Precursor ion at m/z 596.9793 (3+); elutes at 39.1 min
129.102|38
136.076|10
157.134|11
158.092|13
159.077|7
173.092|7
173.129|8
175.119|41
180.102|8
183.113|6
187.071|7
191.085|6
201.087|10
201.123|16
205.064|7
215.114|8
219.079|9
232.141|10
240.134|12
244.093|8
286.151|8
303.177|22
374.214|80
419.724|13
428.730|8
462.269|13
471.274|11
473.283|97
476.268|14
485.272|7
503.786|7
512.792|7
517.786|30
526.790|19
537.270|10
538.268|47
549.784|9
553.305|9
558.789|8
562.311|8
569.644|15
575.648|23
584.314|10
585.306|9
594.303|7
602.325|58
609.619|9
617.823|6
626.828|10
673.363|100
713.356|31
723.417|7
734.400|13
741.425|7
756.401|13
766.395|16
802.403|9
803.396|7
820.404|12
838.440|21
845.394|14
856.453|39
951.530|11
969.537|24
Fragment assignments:
* 673.363 = y7
* 473.283 = y5
* 374.214 = y4
* 602.325 = y6
* 175.119 = y1
* 856.453 = b7
* 969.537 = b8
* 575.648 = precursor-CH4SO+++
* 303.177 = y3
* 838.440 = b7-H2O
* 766.395 = y14++
* 476.268 = b8-H2O++
* 734.400 = y14-CH4SO++
* 756.401 = y8-CH4SO
* 158.092 = y1-NH3
* 419.724 = b7-H2O++
* 240.134 = b2-H2O
* 820.404 = y8
* 951.530 = b8-H2O
* 232.141 = y2
* 201.087 = AE internal
* 584.314 = y6-H2O
* 549.784 = b9-H2O++
* 219.079 = M[Oxidation]A internal
* 428.730 = b7++
* 558.789 = b9++
* 286.151 = y3-NH3
* 215.114 = y2-NH3
* 485.272 = b8++
* 173.092 = AE-CO internal
* 594.303 = b10++
* 741.425 = b6
* 723.417 = b6-H2O
* 191.085 = M[Oxidation]A-CO internal
Peptide candidates:
  EKVRVEDLM[Oxidation]AEVAAGR (99%)
PTMs: oxidation on M9
Molecular formula: C74H129N23O26S
Precursor mass error: -2.2 ppm
Matched intensity: 65%
Order taken from the database: E1-K2, V3-E6

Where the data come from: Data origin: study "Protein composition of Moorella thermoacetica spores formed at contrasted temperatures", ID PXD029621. The biological source of the sample is Moorella thermoacetica ATCC 39073. Sample conditions: strain: ATCC 39073; material: spores; treatment: sporulation at 55 °C; medium: meat liver agar; extract: total spore protein extract. Protease for the digest: trypsin. The mass spectrometer used was Exactive Plus, with HCD as the fragmentation method.